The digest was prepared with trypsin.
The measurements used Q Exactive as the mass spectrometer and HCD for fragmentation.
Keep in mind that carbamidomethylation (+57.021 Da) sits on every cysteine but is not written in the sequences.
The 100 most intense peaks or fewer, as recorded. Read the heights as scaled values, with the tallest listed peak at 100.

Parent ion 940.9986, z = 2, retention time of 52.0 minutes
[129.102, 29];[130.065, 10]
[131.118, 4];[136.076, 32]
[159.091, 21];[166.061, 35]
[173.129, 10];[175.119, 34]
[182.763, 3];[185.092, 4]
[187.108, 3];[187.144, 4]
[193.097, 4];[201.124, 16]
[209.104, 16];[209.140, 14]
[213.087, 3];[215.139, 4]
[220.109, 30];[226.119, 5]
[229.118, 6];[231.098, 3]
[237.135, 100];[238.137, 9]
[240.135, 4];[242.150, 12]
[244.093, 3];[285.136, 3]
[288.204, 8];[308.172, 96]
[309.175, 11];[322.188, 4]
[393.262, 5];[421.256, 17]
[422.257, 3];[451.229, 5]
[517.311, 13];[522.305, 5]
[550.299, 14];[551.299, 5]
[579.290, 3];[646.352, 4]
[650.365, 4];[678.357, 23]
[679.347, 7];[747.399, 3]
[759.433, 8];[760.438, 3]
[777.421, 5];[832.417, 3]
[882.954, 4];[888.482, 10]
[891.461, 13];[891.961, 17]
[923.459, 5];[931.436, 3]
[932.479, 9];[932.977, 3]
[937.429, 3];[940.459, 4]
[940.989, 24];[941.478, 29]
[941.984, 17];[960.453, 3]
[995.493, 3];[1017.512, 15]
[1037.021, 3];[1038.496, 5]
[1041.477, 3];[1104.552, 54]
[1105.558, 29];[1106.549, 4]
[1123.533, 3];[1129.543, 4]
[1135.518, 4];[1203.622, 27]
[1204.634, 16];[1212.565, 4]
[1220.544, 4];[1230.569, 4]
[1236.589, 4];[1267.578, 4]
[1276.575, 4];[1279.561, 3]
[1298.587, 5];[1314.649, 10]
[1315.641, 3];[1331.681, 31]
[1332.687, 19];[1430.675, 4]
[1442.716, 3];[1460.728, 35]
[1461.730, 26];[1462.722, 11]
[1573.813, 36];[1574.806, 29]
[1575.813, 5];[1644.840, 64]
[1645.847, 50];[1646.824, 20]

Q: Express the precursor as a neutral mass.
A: 1879.983 Da, which is the difference m/z − 1.00728 multiplied by 2.

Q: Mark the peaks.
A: y1 175.119, internal VS 187.108, internal HA 209.104, a2 209.140, internal ET-H2O 213.087, internal ET 231.098, b2 237.135, b2 iso1 238.137, internal QL 242.150, y2 288.204, b3 308.172, b3 iso1 309.175, internal HAL 322.188, a4 393.262, b4 421.256, b4 iso1 422.257, internal HALE 451.229, y4 517.311, a5 522.305, b5 550.299, b5 iso1 551.299, y5 646.352, a6 650.365, b6 678.357, y6 759.433, y6 iso1 760.438, b7 777.421, y7 888.482, y15++ 891.461, y15++ iso1 891.961, prec-NH3++ 932.479, prec-NH3++ iso1 932.977, prec++ 940.989, y8 1017.512, y9 1104.552, y9 iso1 1105.558, y10 1203.622, y10 iso1 1204.634, y11-NH3 1314.649, y11-NH3 iso1 1315.641, y11 1331.681, y11 iso1 1332.687, y12-H2O 1442.716, y12 1460.728, y12 iso1 1461.730, y12 iso2 1462.722, y13 1573.813, y13 iso1 1574.806, y13 iso2 1575.813, y14 1644.840, y14 iso1 1645.847

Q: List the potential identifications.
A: VHALEQVSQ(+0.98)ELETQLR (confidence 99%)

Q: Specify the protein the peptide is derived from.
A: Phakinin (BFSP2, Q13515), residues 122 to 137.

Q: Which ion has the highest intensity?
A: The peak at m/z 237.135 is assigned to b2, which represents the first 2 residues (VH), charge 1+.

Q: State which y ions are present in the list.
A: y1, y2, y4, y5, y6, y7, y8, y9, y10, y11, y12, y13, y14 and y15.